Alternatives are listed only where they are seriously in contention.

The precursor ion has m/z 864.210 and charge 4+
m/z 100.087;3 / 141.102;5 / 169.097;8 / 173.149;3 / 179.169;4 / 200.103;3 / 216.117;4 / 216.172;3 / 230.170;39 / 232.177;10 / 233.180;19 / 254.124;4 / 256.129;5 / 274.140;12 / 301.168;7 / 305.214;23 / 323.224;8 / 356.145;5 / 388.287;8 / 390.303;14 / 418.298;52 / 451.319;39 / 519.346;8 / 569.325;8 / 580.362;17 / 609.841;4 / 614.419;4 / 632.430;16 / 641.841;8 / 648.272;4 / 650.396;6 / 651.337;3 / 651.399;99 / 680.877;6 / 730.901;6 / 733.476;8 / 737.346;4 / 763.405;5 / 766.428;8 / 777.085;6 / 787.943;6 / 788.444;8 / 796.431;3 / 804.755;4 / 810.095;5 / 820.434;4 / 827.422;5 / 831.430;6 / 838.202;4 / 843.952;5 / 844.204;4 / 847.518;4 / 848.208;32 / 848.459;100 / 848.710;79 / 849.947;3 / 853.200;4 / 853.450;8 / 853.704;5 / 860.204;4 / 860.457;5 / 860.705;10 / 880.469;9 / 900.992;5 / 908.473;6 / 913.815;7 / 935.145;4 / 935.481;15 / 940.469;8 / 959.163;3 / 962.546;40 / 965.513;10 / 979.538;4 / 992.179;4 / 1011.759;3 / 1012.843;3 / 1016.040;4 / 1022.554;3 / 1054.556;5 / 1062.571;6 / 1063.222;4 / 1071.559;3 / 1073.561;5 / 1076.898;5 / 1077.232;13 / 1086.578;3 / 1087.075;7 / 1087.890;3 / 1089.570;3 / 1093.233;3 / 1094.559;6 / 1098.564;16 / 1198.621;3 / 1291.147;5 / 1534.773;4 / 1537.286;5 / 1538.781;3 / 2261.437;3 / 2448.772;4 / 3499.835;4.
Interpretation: [+304.2071]-ITITNDQNRLTPEEIERM[+15.9949]VNDAEK[+304.2071]
Estimated confidence: secure, 99%
PTMs: a TMTpro tag on the N-terminus, oxidation on M18 and a TMTpro tag on K24
Formula: C133[13C]14H247N37[15N]4O51S
Calculated mass: 3452.8066 Da
Bonds covered: 17 of 23
From protein: Endoplasmic reticulum chaperone BiP (HSPA5, P11021)
Measured neutral mass: 3452.811 Da
Residues the ladder does not order: Q7-R9, L10-T11, P12-E13, I15-E16, R17-M18
Ions assigned: y1 (451.319), y2 (580.362), y3 (651.399), y4 (766.428), y5 (880.469), y6 (979.538), y8++ (641.841), y11++ (827.422), y13++ (940.469), y18+++ (831.430), y23+++ (1012.843), b1 (418.298), b2 (519.346), b3 (632.430), b4 (733.476), b5 (847.518), b6 (962.546), b9++ (680.877), b11++ (787.943), b13++ (900.992), b14++ (965.513), b16++ (1086.578), b21+++ (935.145), y7-CH4SO (1062.571), y8-CH4SO++ (609.841), y13-CH4SO++ (908.473), b3-H2O (614.419), a1 (390.303), parent-CH4SO++++ (848.208), PEE internal (356.145), tag ion (305.214), b11++ 13C (788.444), parent-CH4SO++++ 13C (848.459), parent-CH4SO++++ 13C2 (848.710), b16++ 13C (1087.075)

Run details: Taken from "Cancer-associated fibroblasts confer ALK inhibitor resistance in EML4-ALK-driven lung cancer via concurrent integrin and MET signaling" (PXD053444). Taxon: Homo sapiens. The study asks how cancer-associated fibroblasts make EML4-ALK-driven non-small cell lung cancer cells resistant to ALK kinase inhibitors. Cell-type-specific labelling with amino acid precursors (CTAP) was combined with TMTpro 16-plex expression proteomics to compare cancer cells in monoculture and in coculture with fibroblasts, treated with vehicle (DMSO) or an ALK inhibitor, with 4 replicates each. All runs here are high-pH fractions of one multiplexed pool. The sample: run type: fraction series; extract: whole proteome (no phospho-enrichment); tmt channels: vehicle (DMSO) or ALK inhibitor (AL1), monoculture or coculture with fibroblasts, 4 replicates each; fraction: 11. Peptides were produced with trypsin as the protease. Measured on Q Exactive (HCD).